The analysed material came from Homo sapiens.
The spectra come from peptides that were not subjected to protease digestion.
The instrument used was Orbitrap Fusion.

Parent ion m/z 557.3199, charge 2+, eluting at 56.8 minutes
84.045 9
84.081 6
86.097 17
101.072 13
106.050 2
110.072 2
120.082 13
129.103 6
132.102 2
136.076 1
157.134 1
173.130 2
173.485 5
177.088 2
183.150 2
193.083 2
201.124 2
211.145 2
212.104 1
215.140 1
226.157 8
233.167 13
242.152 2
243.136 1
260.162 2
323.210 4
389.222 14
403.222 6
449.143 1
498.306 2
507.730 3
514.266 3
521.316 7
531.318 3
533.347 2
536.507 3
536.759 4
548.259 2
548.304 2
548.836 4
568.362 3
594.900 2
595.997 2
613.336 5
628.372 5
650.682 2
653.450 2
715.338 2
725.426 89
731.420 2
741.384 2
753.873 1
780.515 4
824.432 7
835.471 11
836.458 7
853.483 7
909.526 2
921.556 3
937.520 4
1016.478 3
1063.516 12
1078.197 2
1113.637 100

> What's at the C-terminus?
Serine, i.e. S.

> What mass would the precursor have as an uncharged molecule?
In daltons, 1112.625, from (m/z − 1.00728) × 2.

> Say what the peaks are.
1113.637: precursor
725.426: y7
86.097: L/I immonium
389.222: b3
233.167: a2
120.082: F immonium
101.072: Q immonium
835.471: y8-H2O
84.045: Q-NH3 immonium
226.157: internal PK
836.458: y8-NH3
853.483: y8
403.222: y4
84.081: K-NH3 immonium
628.372: y6
323.210: internal PPK
921.556: b8
531.318: y5
106.050: y1
211.145: internal PL
193.083: y2
183.150: internal PL-CO
201.124: internal LS
533.347: internal PPKPL
242.152: internal LQ
173.130: internal LS-CO

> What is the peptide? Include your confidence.
FLQPPKPLSS (0.99)

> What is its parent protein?
SLAIN motif-containing protein 1 (SLAIN1, Q8ND83), residues 545 to 554.

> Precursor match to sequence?
Expected m/z 557.3188; deviation +2.0 ppm.

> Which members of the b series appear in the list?
b3 and b8.